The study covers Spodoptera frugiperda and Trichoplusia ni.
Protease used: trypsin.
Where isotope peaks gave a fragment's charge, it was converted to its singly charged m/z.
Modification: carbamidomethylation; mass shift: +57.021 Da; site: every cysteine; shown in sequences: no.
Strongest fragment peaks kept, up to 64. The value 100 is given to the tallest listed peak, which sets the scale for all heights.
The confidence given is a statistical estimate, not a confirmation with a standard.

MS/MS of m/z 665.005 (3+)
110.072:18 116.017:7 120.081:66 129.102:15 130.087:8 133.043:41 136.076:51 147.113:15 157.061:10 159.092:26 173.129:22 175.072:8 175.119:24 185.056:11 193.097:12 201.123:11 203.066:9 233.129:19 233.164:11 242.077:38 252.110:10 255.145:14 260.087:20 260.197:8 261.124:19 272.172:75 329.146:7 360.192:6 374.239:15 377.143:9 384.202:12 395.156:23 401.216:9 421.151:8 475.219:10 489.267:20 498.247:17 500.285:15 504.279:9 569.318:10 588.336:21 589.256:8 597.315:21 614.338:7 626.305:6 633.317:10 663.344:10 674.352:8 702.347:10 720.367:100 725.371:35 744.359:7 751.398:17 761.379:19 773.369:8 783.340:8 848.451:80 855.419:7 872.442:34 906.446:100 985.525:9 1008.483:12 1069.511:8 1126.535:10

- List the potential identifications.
  1. VFHNVQFLCPYVDNLK [0.99]

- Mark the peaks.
  110.072 [imm H], 120.081 [imm F], 129.102 [y1-H2O], 130.087 [y1-NH3], 133.043 [imm C(cam)], 136.076 [imm Y], 147.113 [y1], 260.197 [y2], 329.146 [int VDN], 360.192 [int PYV], 374.239 [y3], 384.202 [b3], 475.219 [int PYVD], 489.267 [y4], 498.247 [b4], 569.318 [a5], 588.336 [y5], 597.315 [b5], 626.305 [y10-NH3²⁺], 702.347 [int PYVDNL], 725.371 [b6], 744.359 [b12-NH3²⁺], 751.398 [y6], 848.451 [y7], 855.419 [b7-NH3], 872.442 [b7], 985.525 [b8], 1008.483 [y8]

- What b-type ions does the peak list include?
  b3, b4, b5, b6, b7 and b8.

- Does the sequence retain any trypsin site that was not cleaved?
  No.

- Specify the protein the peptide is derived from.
  NFX1-type zinc finger-containing protein 1 isoform X1 (LOC118268862, A0A9R0EJV6, Spodoptera frugiperda), residues 388 to 403 (shared; other genes: 1).